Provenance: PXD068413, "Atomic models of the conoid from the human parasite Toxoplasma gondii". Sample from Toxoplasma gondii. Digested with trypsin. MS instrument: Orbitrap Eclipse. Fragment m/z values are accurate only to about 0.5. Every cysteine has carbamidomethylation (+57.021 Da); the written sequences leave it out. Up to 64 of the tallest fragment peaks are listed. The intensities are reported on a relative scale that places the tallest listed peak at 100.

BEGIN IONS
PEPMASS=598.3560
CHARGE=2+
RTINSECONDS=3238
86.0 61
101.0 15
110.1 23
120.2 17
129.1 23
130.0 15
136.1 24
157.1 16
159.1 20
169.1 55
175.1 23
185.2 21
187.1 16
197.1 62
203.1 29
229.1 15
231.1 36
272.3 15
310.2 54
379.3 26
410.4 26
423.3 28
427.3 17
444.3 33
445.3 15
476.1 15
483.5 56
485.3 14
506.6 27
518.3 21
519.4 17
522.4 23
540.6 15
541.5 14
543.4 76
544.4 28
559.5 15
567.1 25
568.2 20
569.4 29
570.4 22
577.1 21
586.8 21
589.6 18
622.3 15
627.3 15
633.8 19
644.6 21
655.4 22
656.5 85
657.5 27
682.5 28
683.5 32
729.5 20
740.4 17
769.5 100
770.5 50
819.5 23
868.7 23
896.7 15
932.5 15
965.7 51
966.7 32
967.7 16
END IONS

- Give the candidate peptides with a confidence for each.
  TEPVLIVAPTR
Confidence: 0.99

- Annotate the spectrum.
    86.0 immonium L/I
  157.1 y1-H2O
  175.1 y1
  203.1 a2
  231.1 b2
  272.3 y5²⁺
  310.2 b3-H2O
  427.3 b4
  444.3 y4
  483.5 y9²⁺
  522.4 b5-H2O
  543.4 y5
  544.4 y5 isotope
  589.6 p-H2O²⁺
  656.5 y6
  657.5 y6 isotope
  769.5 y7
  770.5 y7 isotope
  868.7 y8
  965.7 y9
  966.7 y9 isotope

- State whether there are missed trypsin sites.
  None.

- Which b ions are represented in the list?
  b2 and b4.

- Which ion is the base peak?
  m/z 769.5 corresponds to y7, i.e. the last 7 residues (LIVAPTR), charge 1+.